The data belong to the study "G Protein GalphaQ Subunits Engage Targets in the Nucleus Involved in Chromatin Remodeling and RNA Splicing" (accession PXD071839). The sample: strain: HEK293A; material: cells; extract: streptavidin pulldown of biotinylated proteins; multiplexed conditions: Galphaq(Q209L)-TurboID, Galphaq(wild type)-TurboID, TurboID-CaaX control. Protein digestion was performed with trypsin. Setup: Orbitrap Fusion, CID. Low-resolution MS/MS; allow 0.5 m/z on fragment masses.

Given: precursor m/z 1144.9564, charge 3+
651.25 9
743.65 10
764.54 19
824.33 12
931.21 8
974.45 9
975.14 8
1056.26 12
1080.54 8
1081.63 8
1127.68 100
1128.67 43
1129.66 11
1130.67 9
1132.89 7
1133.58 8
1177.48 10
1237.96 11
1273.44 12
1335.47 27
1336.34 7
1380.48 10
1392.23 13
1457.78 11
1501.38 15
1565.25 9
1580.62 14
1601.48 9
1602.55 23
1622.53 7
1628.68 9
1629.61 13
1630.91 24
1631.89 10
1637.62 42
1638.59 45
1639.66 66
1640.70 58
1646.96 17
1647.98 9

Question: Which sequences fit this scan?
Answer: (+304.21)-QSMISTQNQYSTLSK(+304.21)PAALTGTLEVR [confident, 99%]

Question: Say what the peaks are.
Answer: y11 = 1127.68, y13 +SK(+304.21) = 1646.96, y13++ = 824.33, y15++ +TL = 931.21, y16++ +S = 974.45, y17++ +Y = 1056.26, y19++ +NQ = 1177.48, y22++ +STQ = 1335.47, y23++ +I = 1392.23, b3 +(+304.21)-QSM = 651.25, b4 +I = 764.54, b7 +STQ = 1080.54, b17++ = 1237.96, b18++ +A = 1273.44, b20++ +LT = 1380.48, b24++ = 1580.62, y24++ or a10 = 1457.78, y11 M+1 = 1128.67, y13 M+1 = 1647.98

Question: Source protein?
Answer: Serine/threonine-protein kinase N2 (PKN2, Q16513), residues 309 to 334.

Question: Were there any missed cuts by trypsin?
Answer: None present.

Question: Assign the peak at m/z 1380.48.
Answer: The m/z 1380.48 peak is b20++, meaning the first 20 residues (QSMISTQNQYSTLSKPAALT), charge 2+.

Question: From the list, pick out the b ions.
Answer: b3, b4, b7, b17, b18, b20 and b24.